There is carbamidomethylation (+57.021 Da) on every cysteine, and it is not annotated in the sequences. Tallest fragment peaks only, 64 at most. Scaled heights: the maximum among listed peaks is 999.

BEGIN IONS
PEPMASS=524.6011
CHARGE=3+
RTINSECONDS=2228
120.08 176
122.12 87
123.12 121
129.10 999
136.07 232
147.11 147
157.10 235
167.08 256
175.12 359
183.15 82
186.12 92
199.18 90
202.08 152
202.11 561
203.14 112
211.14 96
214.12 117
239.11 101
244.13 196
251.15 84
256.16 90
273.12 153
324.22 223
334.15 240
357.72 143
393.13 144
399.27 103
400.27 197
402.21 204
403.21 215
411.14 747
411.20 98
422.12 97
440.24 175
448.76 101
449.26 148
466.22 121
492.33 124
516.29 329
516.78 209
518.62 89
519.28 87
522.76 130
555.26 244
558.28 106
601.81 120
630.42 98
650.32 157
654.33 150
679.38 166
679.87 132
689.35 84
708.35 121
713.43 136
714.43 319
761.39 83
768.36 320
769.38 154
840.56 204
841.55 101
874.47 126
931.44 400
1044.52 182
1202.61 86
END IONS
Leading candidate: GVVNSALYNVDAGHR [confident, 99%]
Elemental formula: C67H106N22O22 | Bonds covered: 11 of 14 | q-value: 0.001 | Specificity: one end was not made by the enzyme
Interpreted peaks: a2 (129.10), y8 (931.44), y1 (175.12), y7 (768.36), y5 (555.26), b2 (157.10), Imm-Y (136.07), y9 (1044.52), y4 (440.24), y12-NH3++ (650.32), NSA internal (273.12), y6 (654.33), y9++ (522.76), y13++ (708.35), y8++ (466.22), y11++ (601.81), y10++ (558.28), b3 (256.16), y11 (1202.61)

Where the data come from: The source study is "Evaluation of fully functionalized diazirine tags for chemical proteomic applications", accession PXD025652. The sample originates from Homo sapiens. Photo-affinity labeling with fully functionalized diazirine tags was used to compare the proteins captured by different tags and probes in human cells. Labeled proteins were enriched on streptavidin and quantified by TMT 10-plex proteomics. Proteins were cut into peptides with trypsin. Spectra were acquired by HCD fragmentation; the instrument was Orbitrap Fusion Lumos.